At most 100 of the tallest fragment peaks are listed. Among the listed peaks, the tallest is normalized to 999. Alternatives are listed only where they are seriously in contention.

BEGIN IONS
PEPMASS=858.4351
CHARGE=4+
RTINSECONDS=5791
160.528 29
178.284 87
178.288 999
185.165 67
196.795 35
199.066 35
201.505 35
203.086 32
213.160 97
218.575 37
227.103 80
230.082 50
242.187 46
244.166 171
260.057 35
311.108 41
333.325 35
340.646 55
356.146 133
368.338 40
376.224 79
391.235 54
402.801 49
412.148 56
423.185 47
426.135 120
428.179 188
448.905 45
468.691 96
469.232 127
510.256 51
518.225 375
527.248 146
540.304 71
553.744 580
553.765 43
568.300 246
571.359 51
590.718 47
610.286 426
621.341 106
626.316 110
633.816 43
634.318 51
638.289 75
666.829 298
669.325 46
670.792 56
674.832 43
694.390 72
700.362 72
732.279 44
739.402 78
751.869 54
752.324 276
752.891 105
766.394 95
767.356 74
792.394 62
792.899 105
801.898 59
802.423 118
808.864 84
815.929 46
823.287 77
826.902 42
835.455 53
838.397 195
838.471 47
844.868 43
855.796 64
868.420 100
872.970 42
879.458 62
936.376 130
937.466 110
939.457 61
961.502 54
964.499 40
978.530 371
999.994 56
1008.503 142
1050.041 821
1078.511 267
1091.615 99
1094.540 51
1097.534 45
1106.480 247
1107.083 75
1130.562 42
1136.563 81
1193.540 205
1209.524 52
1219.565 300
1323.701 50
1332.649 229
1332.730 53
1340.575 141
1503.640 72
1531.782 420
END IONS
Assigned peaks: 1050.041 y19++, 1531.782 y14, 1219.565 b13, 1106.480 b12, 568.300 internal PEELV, 1332.649 b14, 838.397 y7, 1008.503 y9, 356.146 internal PEE, 936.376 b10, 469.232 y8++, 937.466 y8, 766.394 y14++, 1136.563 y10, 823.287 b9, 767.356 y6, 510.256 y4, 815.929 y15++, 203.086 a2
Top candidate: M(ox)T(-h2o)GGGFGGC(cam)IVALIPEELVPAVQQAVAEQYEAK (very weak, 35%)
Precursor neutral mass: 3429.711 Da

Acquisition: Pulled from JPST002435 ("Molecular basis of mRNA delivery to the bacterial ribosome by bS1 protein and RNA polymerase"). The origin of the sample is Escherichia coli. Recorded for this sample: fraction: peptide SEC fraction 5. The proteins underwent trypsin digestion. Mass spectrometer Orbitrap Fusion Lumos, fragmentation HCD.